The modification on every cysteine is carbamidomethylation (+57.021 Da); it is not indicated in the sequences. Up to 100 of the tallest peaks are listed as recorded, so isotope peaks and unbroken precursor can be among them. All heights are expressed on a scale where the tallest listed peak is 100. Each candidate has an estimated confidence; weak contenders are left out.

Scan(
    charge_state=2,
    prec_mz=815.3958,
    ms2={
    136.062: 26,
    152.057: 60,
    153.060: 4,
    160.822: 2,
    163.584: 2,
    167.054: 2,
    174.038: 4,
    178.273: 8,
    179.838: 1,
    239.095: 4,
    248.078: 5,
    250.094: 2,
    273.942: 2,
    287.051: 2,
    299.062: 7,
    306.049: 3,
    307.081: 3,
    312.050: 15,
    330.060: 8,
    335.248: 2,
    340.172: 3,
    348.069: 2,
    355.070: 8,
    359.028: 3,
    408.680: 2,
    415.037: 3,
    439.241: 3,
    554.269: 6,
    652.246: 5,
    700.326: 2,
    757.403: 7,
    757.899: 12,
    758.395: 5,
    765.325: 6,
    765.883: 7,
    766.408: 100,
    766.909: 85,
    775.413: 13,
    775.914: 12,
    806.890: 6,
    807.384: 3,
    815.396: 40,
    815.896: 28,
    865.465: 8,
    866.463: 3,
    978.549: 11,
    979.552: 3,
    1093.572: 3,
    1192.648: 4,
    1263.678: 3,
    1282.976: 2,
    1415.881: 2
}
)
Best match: unidentified
Observed mass: 1628.777 Da

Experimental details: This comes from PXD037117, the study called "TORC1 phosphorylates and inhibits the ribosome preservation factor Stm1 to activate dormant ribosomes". Species in the dataset: Saccharomyces cerevisiae and Homo sapiens. Sample details: extract: phosphopeptides (Fe(III)-IMAC enrichment). The mass spectrometer used for acquisition was Orbitrap Fusion Lumos.